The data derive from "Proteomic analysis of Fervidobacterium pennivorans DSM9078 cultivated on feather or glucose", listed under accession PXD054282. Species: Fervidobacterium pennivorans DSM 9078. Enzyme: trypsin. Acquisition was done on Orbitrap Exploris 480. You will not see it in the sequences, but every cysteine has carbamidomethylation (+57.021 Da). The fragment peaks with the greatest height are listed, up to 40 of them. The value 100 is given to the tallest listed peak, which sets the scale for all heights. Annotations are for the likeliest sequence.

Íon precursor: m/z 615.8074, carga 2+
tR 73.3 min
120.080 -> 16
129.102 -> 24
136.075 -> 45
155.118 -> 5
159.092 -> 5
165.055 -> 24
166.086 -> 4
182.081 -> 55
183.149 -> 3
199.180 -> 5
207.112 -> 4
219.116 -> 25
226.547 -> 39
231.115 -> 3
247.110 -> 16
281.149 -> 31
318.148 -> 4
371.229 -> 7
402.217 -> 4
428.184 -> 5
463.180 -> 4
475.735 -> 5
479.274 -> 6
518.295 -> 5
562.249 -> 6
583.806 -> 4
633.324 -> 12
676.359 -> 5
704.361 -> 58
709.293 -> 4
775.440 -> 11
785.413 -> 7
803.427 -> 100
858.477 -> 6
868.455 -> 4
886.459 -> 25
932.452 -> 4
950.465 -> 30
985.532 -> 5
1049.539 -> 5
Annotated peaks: 120.080: imm(F), 136.075: imm(Y), 182.081: y1, 219.116: int(VM(+15.99)-CO), 247.110: int(VM(+15.99)), 281.149: y2, 318.148: int(AVM(+15.99)), 371.229: b3, 402.217: b7^2+, 428.184: y3, 463.180: int(EFDA), 475.735: b8^2+, 518.295: b4, 583.806: prec-CH4SO^2+, 633.324: b5, 704.361: b6, 775.440: a7, 785.413: b7-H2O, 803.427: b7, 932.452: b8-H2O, 950.465: b8, 985.532: b9-CH4SO, 1049.539: b9
Putative peptide: KLEFDAVM(+15.99)VY 99%
Modifications: oxidation on M8
Chemical formula: C57H87N11O17S
Theoretical neutral mass: 1229.6002 Da
Precursor mass error: +0.0 ppm
Backbone bonds with an ion: 7 of 9
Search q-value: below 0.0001
Specificity: one end was not made by the enzyme
Order not shown by the fragments: K1-E3